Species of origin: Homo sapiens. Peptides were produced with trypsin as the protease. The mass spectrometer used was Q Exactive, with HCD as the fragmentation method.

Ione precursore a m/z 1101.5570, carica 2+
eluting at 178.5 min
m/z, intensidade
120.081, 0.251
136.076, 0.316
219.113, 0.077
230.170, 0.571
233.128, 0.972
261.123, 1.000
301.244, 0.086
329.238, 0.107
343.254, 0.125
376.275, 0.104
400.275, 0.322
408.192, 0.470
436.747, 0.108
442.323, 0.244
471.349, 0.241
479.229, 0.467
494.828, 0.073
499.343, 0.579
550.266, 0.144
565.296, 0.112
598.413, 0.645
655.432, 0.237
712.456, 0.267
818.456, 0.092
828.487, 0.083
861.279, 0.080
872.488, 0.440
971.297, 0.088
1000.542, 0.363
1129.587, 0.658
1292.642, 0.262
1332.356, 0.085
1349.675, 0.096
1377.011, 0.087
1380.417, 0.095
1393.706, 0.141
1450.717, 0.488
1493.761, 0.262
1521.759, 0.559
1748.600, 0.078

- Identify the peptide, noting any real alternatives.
  1) [TMT6plex]-IGVVGGC[Carbamidomethyl]QEYTGAPYFAAI - secure, 99%

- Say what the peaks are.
  120.081 immonium F; 136.076 immonium Y; 219.113 int. FA; 230.170 intact tag; 233.128 int. PY-28; 261.123 int. PY; 343.254 b1; 400.275 b2; 408.192 int. PYF; 471.349 a3; 479.229 int. APYF; 499.343 b3; 550.266 int. PYFAA; 598.413 b4; 655.432 b5; 712.456 b6; 872.488 b7; 1000.542 b8; 1129.587 b9; 1292.642 b10; 1393.706 b11; 1450.717 b12; 1493.761 a13; 1521.759 b13

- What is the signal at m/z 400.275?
  m/z 400.275 is due to b2, that is, the first 2 residues (IG), charge 1+.

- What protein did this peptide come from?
  ATP-dependent (S)-NAD(P)H-hydrate dehydratase (NAXD, Q8IW45), residues 76 to 94.

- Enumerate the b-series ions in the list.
  b1, b2, b3, b4, b5, b6, b7, b8, b9, b10, b11, b12 and b13.